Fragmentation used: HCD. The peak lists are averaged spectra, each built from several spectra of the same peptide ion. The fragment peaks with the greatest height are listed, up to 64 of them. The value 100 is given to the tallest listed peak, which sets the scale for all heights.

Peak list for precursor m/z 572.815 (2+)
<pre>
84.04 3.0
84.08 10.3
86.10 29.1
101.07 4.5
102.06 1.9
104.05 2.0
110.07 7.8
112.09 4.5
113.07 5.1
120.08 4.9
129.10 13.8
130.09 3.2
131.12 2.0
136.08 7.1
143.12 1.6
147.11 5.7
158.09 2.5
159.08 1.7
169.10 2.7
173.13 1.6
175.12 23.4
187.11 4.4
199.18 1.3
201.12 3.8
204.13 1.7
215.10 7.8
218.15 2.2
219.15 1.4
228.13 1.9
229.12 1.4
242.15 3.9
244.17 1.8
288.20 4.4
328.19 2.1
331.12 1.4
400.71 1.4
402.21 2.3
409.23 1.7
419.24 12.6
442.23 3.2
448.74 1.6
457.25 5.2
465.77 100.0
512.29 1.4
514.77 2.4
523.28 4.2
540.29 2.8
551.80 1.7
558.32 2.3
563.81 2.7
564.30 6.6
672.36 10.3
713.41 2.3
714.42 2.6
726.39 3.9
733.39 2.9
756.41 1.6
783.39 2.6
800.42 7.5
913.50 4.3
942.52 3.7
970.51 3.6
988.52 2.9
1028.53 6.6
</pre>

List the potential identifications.
VDLQNRPFR (secure)

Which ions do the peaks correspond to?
[(175.12, "y1"), (419.24, "y3"), (409.23, "y6^2"), (465.77, "y7^2"), (523.28, "y8^2"), (215.10, "b2"), (328.19, "b3"), (726.39, "b6"), (970.51, "b8"), (158.09, "y1-NH3"), (402.21, "y3-NH3"), (558.32, "y4-NH3"), (672.36, "y5-NH3"), (800.42, "y6-NH3"), (400.71, "y6-NH3^2"), (913.50, "y7-NH3"), (457.25, "y7-NH3^2"), (1028.53, "y8-NH3"), (514.77, "y8-NH3^2"), (187.11, "a2"), (942.52, "a8"), (563.81, "p-H2O^2"), (564.30, "p-NH3^2"), (201.12, "internal-DL-CO"), (229.12, "internal-DL"), (242.15, "internal-LQ"), (512.29, "internal-LQNR"), (84.04, "imm(Q-NH3)"), (86.10, "imm(L/I)"), (101.07, "imm(Q)"), (112.09, "imm(R-NH3)"), (120.08, "imm(F)")]

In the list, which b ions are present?
b2, b3, b6 and b8.

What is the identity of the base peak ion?
It is y7^2 at m/z 465.77: the last 7 residues (LQNRPFR), charge 2+.

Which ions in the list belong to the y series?
y1, y3, y6, y7 and y8.

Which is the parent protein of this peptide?
Thioredoxin reductase (trxB, P0A9P4), residues 88 to 96.